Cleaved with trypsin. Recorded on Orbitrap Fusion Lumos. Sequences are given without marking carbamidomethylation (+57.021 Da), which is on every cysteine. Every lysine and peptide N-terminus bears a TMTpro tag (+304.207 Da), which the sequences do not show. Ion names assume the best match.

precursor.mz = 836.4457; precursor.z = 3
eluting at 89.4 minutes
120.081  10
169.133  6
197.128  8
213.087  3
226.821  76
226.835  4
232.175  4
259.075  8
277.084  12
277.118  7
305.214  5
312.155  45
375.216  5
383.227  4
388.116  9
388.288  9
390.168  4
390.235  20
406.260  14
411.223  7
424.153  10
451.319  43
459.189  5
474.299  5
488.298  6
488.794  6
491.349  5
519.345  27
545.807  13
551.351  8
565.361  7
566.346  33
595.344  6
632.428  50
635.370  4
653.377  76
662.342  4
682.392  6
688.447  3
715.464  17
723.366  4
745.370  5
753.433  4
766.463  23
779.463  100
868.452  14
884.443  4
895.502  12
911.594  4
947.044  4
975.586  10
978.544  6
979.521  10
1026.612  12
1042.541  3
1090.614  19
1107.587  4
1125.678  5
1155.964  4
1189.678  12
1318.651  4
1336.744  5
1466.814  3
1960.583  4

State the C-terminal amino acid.
Lysine (K).

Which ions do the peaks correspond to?
451.319 = y1 +K | 566.346 = y2 +D | 653.377 = y3 +S | 766.463 = y4 +L | 895.502 = y5 +E | 1042.541 = y6 +M[Oxidation] | 1318.651 = y8 +FE | 406.260 = b1 +T | 519.345 = b2 +I | 632.428 = b3 +I | 779.463 = b4 +M[Oxidation] | 975.586 = b6 +PV | 1090.614 = b7 +D | 1189.678 = b8 +V | 1336.744 = b9 +F | 635.370 = y3-18 | 978.544 = y6-64 | 1107.587 = y7-64 | 715.464 = b4-64 | 1026.612 = b7-64 | 1125.678 = b8-64 | 491.349 = a2 | 169.133 = int PV-28 | 197.128 = int PV | 259.075 = int EM[Oxidation]-18 | 277.084 = int EM[Oxidation] | 277.118 = int FE | 312.155 = int PVD | 390.168 = int M[Oxidation]EL | 411.223 = int PVDV | 424.153 = int FEM[Oxidation] | 459.189 = int M[Oxidation]PVD | 120.081 = imm(F) | 305.214 = cleaved tag

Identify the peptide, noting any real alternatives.
1. TIIM[Oxidation]PVDVFEM[Oxidation]ELSDK (confidence 99%)

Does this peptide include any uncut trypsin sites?
No site was missed.

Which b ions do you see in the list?
b1, b2, b3, b4, b6, b7, b8 and b9.

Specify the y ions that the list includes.
y1, y2, y3, y4, y5, y6 and y8.